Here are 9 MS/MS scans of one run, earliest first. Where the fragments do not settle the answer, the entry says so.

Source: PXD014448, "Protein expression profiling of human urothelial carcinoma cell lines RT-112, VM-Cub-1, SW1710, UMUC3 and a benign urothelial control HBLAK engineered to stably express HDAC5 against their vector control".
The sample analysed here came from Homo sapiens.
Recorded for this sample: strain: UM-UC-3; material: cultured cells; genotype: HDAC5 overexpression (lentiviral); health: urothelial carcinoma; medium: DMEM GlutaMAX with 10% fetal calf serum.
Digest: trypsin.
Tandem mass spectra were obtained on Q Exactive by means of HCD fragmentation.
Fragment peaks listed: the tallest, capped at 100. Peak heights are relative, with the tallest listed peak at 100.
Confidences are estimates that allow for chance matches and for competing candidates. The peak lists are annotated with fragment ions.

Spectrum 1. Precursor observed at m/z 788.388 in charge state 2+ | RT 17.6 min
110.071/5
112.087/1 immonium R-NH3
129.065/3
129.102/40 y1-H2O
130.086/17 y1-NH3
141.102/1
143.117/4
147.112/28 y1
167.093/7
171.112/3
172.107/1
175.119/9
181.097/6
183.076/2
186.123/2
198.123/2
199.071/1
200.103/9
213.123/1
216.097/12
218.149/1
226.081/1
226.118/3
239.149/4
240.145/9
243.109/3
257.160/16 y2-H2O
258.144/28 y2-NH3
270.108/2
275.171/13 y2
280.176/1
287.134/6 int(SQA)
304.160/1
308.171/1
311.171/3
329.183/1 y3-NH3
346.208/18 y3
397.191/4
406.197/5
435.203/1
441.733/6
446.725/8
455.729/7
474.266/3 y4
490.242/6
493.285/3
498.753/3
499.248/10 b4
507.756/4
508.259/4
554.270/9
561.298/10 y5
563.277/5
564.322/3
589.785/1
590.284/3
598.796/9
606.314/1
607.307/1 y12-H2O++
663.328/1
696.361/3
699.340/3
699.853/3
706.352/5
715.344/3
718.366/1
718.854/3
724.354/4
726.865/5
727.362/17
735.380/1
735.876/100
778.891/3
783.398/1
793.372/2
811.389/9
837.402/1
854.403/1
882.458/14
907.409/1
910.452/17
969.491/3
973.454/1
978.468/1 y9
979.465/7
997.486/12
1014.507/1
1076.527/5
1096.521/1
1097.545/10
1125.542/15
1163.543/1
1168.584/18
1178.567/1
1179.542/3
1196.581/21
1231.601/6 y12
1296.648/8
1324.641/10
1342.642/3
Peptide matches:
1. [Carbamidomethyl]-MRPGVAC[Carbamidomethyl]SVSQAQK | 70%
2. M[Carbamidomethyl]RPGVAC[Carbamidomethyl]SVSQAQK | 5%
Positional isomers that this scan does not fully resolve.

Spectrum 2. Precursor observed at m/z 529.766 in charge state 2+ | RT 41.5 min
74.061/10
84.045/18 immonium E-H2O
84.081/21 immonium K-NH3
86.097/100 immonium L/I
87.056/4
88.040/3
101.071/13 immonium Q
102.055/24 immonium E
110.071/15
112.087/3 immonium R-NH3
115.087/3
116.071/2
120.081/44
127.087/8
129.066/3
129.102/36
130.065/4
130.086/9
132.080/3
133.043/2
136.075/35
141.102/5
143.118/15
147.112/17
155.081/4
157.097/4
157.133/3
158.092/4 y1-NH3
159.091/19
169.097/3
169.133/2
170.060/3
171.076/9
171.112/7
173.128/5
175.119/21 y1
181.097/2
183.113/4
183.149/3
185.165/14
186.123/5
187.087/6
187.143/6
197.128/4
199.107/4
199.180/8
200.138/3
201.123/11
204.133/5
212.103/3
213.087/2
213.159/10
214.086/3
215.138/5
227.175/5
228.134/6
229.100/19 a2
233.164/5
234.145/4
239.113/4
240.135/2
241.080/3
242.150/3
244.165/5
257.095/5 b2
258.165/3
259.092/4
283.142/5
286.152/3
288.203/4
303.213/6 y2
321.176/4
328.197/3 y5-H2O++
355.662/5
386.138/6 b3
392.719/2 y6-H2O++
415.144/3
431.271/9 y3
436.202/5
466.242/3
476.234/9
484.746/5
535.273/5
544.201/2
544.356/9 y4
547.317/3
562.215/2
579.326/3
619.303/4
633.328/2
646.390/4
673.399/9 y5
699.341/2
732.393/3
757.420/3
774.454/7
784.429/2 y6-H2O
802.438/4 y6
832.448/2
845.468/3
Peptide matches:
1. C[Pyro-carbamidomethyl]LEELQKR | 75%

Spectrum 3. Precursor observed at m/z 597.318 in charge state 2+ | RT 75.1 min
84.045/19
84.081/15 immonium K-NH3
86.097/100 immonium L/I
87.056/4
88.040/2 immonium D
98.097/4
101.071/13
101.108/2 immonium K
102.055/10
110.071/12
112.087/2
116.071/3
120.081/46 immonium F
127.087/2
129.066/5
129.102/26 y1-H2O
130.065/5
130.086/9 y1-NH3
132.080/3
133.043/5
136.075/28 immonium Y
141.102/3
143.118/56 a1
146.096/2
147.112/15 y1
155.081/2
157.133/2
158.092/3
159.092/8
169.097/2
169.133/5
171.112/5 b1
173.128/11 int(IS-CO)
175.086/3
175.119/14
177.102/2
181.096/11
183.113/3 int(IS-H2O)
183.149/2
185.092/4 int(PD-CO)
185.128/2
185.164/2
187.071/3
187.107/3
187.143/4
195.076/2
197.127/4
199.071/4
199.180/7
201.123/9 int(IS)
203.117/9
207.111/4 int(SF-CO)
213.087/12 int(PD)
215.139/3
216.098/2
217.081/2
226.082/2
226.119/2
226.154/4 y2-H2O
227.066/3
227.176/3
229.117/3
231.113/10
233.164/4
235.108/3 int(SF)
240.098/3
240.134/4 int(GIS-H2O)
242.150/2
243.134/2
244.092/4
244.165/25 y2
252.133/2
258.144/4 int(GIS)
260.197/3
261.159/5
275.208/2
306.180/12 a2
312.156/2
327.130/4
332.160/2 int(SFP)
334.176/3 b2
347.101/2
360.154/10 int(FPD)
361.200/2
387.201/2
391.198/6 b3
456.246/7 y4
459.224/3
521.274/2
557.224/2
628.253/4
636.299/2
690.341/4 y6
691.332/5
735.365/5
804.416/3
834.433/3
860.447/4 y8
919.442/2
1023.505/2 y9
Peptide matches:
1. [Carbamidomethyl]-IYGISFPDPK | 65%

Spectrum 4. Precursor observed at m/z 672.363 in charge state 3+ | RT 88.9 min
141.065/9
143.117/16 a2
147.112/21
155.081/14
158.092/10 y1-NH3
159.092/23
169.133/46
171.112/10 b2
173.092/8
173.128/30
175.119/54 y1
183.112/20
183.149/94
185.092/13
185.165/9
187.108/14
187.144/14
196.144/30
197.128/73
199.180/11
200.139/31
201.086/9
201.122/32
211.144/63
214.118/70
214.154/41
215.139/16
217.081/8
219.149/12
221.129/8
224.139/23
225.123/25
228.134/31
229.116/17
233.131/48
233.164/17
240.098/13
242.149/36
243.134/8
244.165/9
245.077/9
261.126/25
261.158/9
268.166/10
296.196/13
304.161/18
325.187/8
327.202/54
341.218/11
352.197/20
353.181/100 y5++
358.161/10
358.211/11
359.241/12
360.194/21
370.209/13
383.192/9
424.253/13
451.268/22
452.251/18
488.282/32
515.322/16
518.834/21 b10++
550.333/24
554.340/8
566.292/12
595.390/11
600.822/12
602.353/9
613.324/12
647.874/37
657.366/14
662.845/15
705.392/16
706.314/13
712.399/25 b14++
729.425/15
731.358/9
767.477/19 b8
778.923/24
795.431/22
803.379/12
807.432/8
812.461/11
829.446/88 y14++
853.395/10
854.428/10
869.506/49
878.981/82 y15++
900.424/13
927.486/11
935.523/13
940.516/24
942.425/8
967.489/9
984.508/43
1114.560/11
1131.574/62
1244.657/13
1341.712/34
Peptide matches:
1. LGSVSLIPLRGSENEMRR with an M+1 precursor | 65%

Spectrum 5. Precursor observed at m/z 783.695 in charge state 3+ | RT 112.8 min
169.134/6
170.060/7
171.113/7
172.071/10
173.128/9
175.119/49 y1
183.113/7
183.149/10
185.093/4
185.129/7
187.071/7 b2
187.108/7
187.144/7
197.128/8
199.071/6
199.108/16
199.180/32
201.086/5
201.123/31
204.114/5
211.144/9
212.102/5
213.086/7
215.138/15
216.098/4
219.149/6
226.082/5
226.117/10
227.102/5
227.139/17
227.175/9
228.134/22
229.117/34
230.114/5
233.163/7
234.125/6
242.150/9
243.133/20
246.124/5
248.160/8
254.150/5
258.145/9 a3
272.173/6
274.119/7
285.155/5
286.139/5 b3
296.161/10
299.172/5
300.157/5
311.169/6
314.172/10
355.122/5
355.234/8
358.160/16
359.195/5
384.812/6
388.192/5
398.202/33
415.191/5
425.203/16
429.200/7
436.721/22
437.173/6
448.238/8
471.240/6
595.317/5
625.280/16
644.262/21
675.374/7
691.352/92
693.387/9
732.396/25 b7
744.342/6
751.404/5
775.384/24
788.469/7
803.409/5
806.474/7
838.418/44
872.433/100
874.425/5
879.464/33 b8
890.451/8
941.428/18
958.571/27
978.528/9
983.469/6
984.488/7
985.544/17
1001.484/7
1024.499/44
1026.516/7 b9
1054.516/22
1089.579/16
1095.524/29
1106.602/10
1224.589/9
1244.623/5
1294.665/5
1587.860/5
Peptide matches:
1. ADVSFVLFFDC[Carbamidomethyl]NNEIC[Carbamidomethyl]IER with an M+1 precursor | 35%

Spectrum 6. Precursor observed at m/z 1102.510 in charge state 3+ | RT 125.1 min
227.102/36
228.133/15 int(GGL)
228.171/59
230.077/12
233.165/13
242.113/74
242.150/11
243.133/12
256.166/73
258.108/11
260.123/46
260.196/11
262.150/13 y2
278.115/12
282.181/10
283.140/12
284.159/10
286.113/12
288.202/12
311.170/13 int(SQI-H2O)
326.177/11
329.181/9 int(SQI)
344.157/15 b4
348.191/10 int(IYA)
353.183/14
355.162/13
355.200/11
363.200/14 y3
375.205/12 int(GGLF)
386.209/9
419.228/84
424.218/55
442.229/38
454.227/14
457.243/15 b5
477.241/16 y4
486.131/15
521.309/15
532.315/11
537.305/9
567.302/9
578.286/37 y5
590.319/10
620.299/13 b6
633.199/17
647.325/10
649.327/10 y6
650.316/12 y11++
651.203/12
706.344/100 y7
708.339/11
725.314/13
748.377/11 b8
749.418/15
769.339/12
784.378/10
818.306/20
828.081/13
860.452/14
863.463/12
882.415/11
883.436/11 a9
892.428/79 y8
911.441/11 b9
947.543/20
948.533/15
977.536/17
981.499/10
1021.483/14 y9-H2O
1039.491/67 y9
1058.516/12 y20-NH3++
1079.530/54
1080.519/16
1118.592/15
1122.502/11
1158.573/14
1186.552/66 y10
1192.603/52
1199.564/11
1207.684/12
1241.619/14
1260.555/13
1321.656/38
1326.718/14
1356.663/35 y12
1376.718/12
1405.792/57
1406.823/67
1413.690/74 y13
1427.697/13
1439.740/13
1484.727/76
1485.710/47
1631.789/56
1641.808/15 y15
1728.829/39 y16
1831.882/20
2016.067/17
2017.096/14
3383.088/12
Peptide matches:
1. GASQIYAGYTC[Carbamidomethyl]SFAVSEVGGLFFWGATNTSR with an M+1 precursor | 99%

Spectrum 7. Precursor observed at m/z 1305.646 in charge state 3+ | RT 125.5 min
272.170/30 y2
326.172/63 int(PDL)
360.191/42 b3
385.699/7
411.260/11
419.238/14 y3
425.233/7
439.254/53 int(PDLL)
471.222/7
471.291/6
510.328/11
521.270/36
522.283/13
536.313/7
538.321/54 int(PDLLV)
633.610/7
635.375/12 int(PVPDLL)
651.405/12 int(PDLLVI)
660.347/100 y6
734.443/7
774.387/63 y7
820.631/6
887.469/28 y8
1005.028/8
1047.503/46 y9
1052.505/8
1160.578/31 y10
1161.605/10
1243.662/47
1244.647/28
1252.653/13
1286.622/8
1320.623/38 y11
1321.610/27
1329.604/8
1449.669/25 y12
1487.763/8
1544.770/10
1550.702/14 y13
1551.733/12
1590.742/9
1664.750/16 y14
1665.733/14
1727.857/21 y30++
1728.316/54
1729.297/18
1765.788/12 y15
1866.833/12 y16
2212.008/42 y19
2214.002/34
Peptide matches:
1. VYPVPDLLVIADKYDPFTTTNTEC[Carbamidomethyl]LC[Carbamidomethyl]INPGSFPR with an M+2 precursor | 90%

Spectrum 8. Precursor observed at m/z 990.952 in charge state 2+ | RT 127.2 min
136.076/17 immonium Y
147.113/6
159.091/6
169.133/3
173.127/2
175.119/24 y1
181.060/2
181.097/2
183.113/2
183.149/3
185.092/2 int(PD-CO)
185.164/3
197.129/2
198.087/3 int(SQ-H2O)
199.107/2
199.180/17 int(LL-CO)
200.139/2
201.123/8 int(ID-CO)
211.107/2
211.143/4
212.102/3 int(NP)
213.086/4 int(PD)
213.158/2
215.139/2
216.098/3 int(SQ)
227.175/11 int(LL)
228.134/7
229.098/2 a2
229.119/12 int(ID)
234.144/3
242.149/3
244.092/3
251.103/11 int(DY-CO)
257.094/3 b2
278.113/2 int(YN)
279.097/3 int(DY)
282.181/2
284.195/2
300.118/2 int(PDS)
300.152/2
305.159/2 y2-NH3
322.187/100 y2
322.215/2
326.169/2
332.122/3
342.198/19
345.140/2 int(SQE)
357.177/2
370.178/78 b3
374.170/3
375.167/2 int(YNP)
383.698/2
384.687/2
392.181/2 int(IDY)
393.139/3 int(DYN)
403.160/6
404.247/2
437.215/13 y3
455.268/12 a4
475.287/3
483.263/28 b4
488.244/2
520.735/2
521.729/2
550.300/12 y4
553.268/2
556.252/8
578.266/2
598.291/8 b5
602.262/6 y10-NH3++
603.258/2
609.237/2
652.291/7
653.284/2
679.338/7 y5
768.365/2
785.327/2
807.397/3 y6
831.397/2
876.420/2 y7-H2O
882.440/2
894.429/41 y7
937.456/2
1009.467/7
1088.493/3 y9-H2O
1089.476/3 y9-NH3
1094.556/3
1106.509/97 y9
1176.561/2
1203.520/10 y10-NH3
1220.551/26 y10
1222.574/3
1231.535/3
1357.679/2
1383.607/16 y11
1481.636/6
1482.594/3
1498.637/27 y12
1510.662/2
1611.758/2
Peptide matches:
1. C[Pyro-carbamidomethyl]LLIDYNPDSQELDFR | 75%

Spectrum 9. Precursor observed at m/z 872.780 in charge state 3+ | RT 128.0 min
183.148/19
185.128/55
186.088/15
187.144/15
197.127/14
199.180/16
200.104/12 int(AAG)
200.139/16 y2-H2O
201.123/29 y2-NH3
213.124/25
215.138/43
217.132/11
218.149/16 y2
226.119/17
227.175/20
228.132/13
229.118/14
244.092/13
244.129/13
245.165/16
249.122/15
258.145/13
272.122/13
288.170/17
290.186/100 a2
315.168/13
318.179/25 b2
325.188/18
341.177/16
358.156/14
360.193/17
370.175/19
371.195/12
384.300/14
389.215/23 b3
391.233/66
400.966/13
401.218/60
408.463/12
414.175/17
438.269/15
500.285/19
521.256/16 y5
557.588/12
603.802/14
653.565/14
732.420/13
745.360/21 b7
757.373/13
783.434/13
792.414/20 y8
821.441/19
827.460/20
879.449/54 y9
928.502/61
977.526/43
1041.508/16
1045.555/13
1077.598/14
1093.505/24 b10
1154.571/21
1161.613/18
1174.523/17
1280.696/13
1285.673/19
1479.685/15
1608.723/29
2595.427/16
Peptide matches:
1. [Carbamidomethyl]-FLAAGNNYGQIAIFSLSSALSSEAK | 40%